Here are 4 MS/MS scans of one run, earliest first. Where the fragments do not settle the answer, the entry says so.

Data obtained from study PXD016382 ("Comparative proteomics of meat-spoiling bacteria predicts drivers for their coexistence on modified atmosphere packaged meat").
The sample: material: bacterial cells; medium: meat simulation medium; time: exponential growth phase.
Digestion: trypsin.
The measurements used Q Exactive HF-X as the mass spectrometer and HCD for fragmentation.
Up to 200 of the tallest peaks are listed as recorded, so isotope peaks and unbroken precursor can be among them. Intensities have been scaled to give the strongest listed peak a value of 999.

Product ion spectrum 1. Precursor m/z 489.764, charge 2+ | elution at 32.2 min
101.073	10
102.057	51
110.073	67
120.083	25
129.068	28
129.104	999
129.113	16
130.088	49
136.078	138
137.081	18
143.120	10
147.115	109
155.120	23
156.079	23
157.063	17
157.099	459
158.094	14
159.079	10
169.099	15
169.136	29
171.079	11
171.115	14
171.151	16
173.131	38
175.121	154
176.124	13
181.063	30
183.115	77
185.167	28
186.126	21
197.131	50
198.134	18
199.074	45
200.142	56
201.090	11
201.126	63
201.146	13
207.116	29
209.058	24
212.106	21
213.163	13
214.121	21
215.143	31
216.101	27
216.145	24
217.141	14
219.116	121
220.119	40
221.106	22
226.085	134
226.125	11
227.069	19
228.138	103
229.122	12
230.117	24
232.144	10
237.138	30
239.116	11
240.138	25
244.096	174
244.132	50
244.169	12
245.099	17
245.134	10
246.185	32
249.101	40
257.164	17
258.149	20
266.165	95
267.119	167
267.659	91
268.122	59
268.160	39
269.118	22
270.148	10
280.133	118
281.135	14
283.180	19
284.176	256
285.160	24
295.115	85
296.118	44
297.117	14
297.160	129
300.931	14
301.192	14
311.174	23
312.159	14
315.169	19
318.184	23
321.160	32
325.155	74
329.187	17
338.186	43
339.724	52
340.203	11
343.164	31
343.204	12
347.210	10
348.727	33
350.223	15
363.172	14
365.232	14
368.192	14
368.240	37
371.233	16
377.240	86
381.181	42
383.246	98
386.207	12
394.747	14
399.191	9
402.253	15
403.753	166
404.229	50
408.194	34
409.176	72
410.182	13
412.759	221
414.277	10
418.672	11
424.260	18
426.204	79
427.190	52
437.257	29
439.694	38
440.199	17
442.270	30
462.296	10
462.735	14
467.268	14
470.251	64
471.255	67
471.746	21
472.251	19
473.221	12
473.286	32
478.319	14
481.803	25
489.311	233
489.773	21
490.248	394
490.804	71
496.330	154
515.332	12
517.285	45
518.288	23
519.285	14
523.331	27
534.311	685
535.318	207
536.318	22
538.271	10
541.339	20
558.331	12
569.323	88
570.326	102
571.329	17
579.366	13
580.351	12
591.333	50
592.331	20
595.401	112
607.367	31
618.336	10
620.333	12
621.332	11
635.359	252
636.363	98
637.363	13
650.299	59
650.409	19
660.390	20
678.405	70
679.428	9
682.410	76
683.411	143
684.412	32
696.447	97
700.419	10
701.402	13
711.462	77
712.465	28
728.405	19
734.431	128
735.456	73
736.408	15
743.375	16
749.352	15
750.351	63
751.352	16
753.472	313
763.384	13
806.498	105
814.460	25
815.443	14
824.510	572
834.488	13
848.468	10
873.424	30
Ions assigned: 534.311 = y4, 635.359 = y5, 535.318 = y4 isotope, 244.096 = b2, 175.121 = y1, 136.078 = imm. Y, 226.085 = b2-H2O, 734.431 = y6, 636.363 = y5 isotope, 267.659 = y4++, 426.204 = b4-H2O, 325.155 = b3-H2O, 427.190 = b4-NH3, 102.057 = a1, 517.285 = y4-NH3, 338.186 = y2, 268.160 = y4++ isotope, 321.160 = y2-NH3, 343.164 = b3, 437.257 = y3, 216.101 = a2, 518.288 = y4-NH3 isotope, 318.184 = y5++, 536.318 = y4 2nd isotope, 227.069 = b2-NH3, 315.169 = a3, 137.081 = imm. Y isotope, 245.099 = b2 isotope, 158.094 = y1-NH3, 637.363 = y5 2nd isotope, 176.124 = y1 isotope, 618.336 = y5-NH3, 848.468 = y7
Interpretation: ENVTPVYR as its M+1 isotope (0.99)

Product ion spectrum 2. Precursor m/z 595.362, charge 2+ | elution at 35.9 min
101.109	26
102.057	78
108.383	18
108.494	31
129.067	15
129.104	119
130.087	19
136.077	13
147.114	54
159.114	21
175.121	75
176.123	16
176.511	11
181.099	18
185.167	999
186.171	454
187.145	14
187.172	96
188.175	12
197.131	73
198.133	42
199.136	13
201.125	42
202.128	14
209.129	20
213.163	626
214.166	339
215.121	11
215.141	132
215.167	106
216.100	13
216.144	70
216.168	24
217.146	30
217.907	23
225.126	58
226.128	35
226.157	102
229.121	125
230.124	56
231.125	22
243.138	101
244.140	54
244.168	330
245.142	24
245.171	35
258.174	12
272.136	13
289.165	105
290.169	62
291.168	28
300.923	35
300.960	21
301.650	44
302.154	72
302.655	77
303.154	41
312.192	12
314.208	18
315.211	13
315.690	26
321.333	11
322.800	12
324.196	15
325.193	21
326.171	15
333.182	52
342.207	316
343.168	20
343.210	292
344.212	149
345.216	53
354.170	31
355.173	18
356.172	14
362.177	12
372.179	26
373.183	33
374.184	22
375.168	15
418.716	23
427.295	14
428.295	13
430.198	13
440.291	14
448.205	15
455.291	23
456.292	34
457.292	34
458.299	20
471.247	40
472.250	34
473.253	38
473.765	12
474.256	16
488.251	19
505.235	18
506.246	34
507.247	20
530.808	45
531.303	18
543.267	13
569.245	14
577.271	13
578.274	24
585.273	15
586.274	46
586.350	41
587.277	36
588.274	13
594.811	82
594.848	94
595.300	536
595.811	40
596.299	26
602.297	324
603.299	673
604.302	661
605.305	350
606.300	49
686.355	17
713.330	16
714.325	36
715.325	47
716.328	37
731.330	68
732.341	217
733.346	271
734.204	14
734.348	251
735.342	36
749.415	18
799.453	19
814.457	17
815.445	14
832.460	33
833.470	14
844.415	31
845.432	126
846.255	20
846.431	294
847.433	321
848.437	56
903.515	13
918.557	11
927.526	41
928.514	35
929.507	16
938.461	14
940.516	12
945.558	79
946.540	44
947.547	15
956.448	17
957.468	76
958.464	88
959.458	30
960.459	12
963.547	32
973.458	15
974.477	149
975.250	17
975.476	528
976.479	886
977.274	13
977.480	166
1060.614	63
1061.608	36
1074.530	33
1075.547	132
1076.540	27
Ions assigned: 244.168 = y2, 129.104 = y1-H2O, 226.157 = b2, 945.558 = b8, 1060.614 = y9, 147.114 = y1, 530.808 = y9++, 946.540 = y8-NH3, 927.526 = b8-H2O, 586.350 = y5, 1061.608 = y9 isotope, 245.171 = y2 isotope, 928.514 = b8-NH3, 832.460 = b7, 963.547 = y8, 101.109 = a1, 209.129 = b2-NH3, 130.087 = y1-NH3, 749.415 = y6, 814.457 = b7-H2O, 947.547 = y8-NH3 isotope, 440.291 = b4, 815.445 = b7-NH3, 833.470 = b7 isotope, 136.077 = imm. Y, 473.765 = y8-NH3++
Interpretation: KPTIYQTIPK as its M+1 isotope (0.80) or something else (0.20)

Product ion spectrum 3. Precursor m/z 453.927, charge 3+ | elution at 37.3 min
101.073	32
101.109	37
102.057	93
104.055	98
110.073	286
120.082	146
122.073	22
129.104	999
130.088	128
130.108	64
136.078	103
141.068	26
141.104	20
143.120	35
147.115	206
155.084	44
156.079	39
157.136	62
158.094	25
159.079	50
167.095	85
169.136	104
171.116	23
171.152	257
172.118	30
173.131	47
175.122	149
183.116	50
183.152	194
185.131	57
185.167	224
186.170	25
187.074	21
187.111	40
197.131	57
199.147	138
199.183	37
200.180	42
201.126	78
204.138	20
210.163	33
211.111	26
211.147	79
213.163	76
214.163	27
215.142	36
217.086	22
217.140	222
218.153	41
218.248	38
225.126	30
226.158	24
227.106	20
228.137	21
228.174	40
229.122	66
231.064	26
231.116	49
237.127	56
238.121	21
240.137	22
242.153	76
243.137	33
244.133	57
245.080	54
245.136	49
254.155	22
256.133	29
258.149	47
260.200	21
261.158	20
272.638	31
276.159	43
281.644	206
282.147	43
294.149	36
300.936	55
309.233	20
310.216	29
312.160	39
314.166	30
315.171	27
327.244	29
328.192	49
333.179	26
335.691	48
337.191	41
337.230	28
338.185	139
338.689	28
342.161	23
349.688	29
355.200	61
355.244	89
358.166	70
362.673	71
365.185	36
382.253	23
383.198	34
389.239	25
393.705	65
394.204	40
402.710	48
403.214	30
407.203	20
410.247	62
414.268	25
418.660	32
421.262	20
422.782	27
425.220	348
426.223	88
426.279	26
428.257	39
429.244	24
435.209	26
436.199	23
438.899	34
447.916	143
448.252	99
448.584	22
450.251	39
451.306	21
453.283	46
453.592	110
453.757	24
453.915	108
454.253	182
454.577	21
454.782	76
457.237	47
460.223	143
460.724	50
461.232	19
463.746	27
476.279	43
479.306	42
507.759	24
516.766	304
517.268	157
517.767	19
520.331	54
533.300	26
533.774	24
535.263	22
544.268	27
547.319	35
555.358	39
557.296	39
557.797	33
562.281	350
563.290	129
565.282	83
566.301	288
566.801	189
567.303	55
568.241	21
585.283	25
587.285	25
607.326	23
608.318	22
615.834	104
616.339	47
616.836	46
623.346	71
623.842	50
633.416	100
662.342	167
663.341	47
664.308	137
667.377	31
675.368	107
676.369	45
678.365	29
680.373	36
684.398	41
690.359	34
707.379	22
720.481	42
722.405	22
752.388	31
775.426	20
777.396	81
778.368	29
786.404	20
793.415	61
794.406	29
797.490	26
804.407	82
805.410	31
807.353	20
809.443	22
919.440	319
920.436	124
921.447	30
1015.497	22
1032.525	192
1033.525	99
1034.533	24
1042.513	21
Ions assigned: 562.281 = y4, 425.220 = y3, 919.440 = y7, 516.766 = y8++, 566.301 = y9++, 110.073 = imm. H, 281.644 = y4++, 1032.525 = y8, 566.801 = y9++ isotope, 517.268 = y8++ isotope, 175.122 = y1, 447.916 = precursor-NH3+++, 460.223 = y7++, 338.185 = y2, 920.436 = y7 isotope, 453.592 = precursor+++, 675.368 = y5, 615.834 = y10++, 136.078 = imm. Y, 1033.525 = y8 isotope, 448.252 = precursor-NH3+++ isotope, 102.057 = imm. E, 426.223 = y3 isotope, 804.407 = y6, 211.147 = b2-NH3, 358.166 = internal LDE, 393.705 = y6-H2O++, 567.303 = y9++ 2nd isotope, 460.724 = y7++ isotope, 328.192 = internal VLD, 402.710 = y6++, 457.237 = internal VLDE, 616.339 = y10++ isotope, 616.836 = y10++ 2nd isotope, 676.369 = y5 isotope, 282.147 = y4++ isotope, 200.180 = a2, 684.398 = b6, 394.204 = y6-H2O++ isotope, 228.174 = b2, 557.296 = y9-H2O++, 555.358 = b5, 101.109 = a1, 557.797 = y9-H2O++ isotope, 210.163 = b2-H2O, 805.410 = y6 isotope, 272.638 = y4-H2O++, 667.377 = b6-NH3, 403.214 = y6++ isotope, 921.447 = y7 2nd isotope, 310.216 = b3-NH3, 327.244 = b3, 544.268 = y4-H2O, 797.490 = b7, 158.094 = y1-NH3, 1034.533 = y8 2nd isotope, 507.759 = y8-H2O++, 607.326 = y10-NH3++, 448.584 = precursor-NH3+++ 2nd isotope, 1015.497 = y8-NH3, 786.404 = y6-H2O, 309.233 = b3-H2O, 517.767 = y8++ 2nd isotope
Interpretation: KVVLDELHSYR as its M+1 isotope (0.99)

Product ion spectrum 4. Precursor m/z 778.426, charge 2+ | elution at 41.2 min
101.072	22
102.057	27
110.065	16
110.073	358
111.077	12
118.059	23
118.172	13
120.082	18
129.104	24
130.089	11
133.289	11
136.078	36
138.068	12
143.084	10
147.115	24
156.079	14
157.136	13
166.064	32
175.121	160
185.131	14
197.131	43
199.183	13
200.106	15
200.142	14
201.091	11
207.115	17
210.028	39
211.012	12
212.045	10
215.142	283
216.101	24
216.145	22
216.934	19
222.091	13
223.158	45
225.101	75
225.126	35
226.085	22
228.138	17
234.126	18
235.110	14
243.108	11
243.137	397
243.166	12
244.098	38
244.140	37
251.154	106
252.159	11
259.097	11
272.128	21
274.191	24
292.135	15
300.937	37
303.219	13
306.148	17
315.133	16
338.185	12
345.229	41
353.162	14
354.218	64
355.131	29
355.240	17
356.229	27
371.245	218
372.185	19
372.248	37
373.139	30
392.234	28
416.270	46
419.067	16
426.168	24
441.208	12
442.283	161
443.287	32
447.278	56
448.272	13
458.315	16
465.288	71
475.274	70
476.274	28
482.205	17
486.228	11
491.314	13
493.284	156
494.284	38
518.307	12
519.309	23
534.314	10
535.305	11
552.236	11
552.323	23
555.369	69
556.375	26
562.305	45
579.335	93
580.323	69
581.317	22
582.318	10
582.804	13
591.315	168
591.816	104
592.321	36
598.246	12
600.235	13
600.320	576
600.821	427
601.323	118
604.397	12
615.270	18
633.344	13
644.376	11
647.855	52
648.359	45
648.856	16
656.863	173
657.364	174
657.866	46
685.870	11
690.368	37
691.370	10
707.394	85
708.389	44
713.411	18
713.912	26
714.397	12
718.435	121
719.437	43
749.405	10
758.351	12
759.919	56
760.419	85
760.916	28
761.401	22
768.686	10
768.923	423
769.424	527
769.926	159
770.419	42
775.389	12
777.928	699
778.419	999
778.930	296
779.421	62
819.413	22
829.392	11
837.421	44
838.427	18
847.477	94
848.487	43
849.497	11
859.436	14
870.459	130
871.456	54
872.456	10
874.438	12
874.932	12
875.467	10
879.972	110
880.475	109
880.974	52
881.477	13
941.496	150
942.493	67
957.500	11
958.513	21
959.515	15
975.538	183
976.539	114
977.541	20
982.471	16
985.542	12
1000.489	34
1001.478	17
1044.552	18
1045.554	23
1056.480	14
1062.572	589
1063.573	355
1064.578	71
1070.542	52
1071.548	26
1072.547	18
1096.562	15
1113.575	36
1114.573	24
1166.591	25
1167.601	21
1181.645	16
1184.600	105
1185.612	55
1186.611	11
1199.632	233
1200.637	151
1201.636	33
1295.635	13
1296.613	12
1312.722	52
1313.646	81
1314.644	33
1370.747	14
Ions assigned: 777.928 = precursor++, 1062.572 = y9, 600.320 = y10++, 769.424 = precursor-H2O++ isotope, 600.821 = y10++ isotope, 768.923 = precursor-H2O++, 243.137 = b2, 110.073 = imm. H, 1063.573 = y9 isotope, 215.142 = a2, 1199.632 = y10, 371.245 = y3, 975.538 = y8, 657.364 = y11++ isotope, 656.863 = y11++, 591.315 = y10-H2O++, 442.283 = y4, 175.121 = y1, 769.926 = precursor-H2O++ 2nd isotope, 493.284 = b4, 1200.637 = y10 isotope, 718.435 = y6, 601.323 = y10++ 2nd isotope, 976.539 = y8 isotope, 251.154 = internal IH, 1184.600 = b10, 591.816 = y10-H2O++ isotope, 847.477 = y7, 225.101 = internal HS, 1064.578 = y9 2nd isotope, 465.288 = a4, 475.274 = b4-H2O, 555.369 = y5, 580.323 = b5, 354.218 = y3-NH3, 1185.612 = b10 isotope, 647.855 = y11-H2O++, 1312.722 = y11, 657.866 = y11++ 2nd isotope, 562.305 = b5-H2O, 648.359 = y11-H2O++ isotope, 223.158 = internal IH-CO, 837.421 = b7, 719.437 = y6 isotope, 848.487 = y7 isotope, 197.131 = internal PV, 494.284 = b4 isotope, 690.368 = b6-H2O, 244.140 = b2 isotope, 372.248 = y3 isotope, 136.078 = imm. Y, 592.321 = y10-H2O++ 2nd isotope, 1113.575 = b9, 225.126 = b2-H2O, 1000.489 = b8, 1201.636 = y10 2nd isotope, 443.287 = y4 isotope, 476.274 = b4-H2O isotope, 102.057 = a1, 556.375 = y5 isotope, 713.912 = y12++ isotope, 1166.591 = b10-H2O, 274.191 = y2, 1114.573 = b9 isotope, 216.101 = internal SQ, 1045.554 = y9-NH3, 552.323 = a5, 216.145 = a2 isotope, 819.413 = b7-H2O, 101.072 = imm. Q, 958.513 = y8-NH3, 1167.601 = b10-H2O isotope, 977.541 = y8 2nd isotope, 713.411 = y12++, 1044.552 = y9-H2O, 838.427 = b7 isotope, 482.205 = internal HSQE, 648.856 = y11-H2O++ 2nd isotope, 982.471 = b8-H2O, 959.515 = y8-NH3 isotope, 353.162 = internal HSQ, 185.131 = internal LA, 157.136 = internal LA-CO, 338.185 = internal IHS, 111.077 = imm. H isotope, 1186.611 = b10 2nd isotope, 252.159 = internal IH isotope, 849.497 = y7 2nd isotope, 691.370 = b6-H2O isotope
Interpretation: EIIHSQEYLAPVR as its M+1 isotope (0.99)